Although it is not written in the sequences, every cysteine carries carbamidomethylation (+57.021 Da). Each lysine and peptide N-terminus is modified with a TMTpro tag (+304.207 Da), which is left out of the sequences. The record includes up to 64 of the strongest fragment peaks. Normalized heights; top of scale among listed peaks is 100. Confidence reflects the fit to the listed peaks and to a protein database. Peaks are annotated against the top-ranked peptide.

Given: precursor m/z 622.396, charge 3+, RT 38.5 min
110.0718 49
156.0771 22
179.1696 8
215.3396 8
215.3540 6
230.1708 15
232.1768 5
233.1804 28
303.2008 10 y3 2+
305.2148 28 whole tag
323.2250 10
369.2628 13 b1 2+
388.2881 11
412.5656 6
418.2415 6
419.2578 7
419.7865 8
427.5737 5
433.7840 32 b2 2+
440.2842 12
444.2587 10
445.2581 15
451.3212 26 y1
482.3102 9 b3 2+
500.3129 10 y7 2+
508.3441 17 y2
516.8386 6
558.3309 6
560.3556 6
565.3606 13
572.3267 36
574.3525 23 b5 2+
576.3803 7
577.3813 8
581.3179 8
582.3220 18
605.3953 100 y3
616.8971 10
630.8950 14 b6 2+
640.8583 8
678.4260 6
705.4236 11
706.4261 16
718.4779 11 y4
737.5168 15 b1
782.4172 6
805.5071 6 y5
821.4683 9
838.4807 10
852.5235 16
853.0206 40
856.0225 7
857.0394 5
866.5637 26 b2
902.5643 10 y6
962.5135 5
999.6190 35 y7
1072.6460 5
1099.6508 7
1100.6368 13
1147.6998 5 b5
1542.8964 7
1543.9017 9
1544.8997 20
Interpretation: KEPPSLPGK (confidence 99%)
Modifications: only the fixed ones | Theoretical neutral mass: 1864.1604 Da | Bond coverage: 8 of 8 | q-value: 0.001 | Observed mass: 1864.166 Da | Termini: one end was not made by the enzyme | Order not fixed by the main ion series: none

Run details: This one is from Homo sapiens. Recorded for this sample: material: cells; health: childhood B cell precursor acute lymphoblastic leukemia; extract: soluble protein after heat treatment; fraction: 55. The sample was digested using trypsin. The instrument was Q Exactive HF, and the fragmentation method was HCD.